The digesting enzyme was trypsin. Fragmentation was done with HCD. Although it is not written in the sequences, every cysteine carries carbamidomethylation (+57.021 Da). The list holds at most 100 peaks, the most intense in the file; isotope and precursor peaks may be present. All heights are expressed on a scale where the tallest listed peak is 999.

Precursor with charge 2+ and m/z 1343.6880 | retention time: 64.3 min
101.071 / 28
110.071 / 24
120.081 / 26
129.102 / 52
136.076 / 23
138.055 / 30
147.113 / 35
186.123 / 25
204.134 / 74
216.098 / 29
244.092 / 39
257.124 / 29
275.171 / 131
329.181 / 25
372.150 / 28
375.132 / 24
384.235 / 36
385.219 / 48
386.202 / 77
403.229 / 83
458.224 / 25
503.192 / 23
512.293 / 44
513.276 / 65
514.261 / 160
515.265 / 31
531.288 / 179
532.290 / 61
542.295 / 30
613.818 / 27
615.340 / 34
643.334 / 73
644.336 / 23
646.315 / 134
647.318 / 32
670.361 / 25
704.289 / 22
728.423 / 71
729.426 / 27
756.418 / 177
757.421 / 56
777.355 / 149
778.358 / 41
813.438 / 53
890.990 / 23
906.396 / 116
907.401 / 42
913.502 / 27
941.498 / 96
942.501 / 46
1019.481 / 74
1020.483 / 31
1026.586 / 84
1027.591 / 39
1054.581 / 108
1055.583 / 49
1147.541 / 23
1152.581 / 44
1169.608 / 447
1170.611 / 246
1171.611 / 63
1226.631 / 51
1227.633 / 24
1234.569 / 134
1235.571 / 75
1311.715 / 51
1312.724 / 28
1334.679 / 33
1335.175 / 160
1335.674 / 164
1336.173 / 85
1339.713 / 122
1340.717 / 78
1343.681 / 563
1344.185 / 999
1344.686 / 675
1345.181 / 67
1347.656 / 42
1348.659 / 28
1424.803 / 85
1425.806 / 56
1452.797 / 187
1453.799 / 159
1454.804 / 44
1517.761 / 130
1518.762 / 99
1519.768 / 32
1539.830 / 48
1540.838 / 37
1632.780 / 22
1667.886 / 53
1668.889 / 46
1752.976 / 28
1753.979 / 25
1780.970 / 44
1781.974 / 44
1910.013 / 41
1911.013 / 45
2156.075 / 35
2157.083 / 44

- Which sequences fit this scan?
  RVQQMIGQIDGLISQLEMDQQAGK, confident

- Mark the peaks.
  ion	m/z
y1	147.11
y2	204.13
y3	275.17
y4	403.23
y5	531.29
y6	646.32
y7	777.36
y8	906.40
y9	1019.48
y10	1147.54
y11	1234.57
y12	1347.66
y14	1517.76
y15	1632.78
b3	384.24
b4	512.29
b5	643.33
b6	756.42
b7	813.44
b8	941.50
b9	1054.58
b10	1169.61
b11	1226.63
b12	1339.71
b12^2+	670.36
b13	1452.80
b14	1539.83
b15	1667.89
b16	1780.97
b16^2+	890.99
b17	1910.01
b19	2156.08
y1-18	129.10
y2-18	186.12
y4-18	385.22
y4-17	386.20
y5-17	514.26
b10-17	1152.58
a5	615.34
a6	728.42
a8	913.50
a9	1026.59
a12	1311.72
a13	1424.80
a16	1752.98
prec-18^2+	1334.68
prec-17^2+	1335.18
prec^2+	1343.68
internal SQ	216.10
internal DQ	244.09
internal QQ	257.12
internal ISQ	329.18
internal DQQ	372.15
internal MDQ	375.13
internal SQLE	458.22
internal MDQQ	503.19
imm. Q	101.07
y5-17 M+1	515.27
y5 M+1	532.29
b5 M+1	644.34
y6 M+1	647.32
a6 M+1	729.43
b6 M+1	757.42
y7 M+1	778.36
y8 M+1	907.40
b8 M+1	942.50
y9 M+1	1020.48
a9 M+1	1027.59
b9 M+1	1055.58
b10 M+1	1170.61
b10 M+2	1171.61
b11 M+1	1227.63
y11 M+1	1235.57
a12 M+1	1312.72
prec-17^2+ M+1	1335.67
prec-17^2+ M+2	1336.17
b12 M+1	1340.72
prec^2+ M+1	1344.19
prec^2+ M+2	1344.69
prec^2+ M+3	1345.18
y12 M+1	1348.66
a13 M+1	1425.81
b13 M+1	1453.80
b13 M+2	1454.80
y14 M+1	1518.76
y14 M+2	1519.77
b14 M+1	1540.84
b15 M+1	1668.89
a16 M+1	1753.98
b16 M+1	1781.97
b17 M+1	1911.01
b19 M+1	2157.08

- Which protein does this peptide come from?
  Mitochondrial proton/calcium exchanger protein (LETM1, O95202), residues 611 to 634.

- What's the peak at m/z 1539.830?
  That's b14 at m/z 1539.830, in other words the first 14 residues (RVQQMIGQIDGLIS), charge 1+.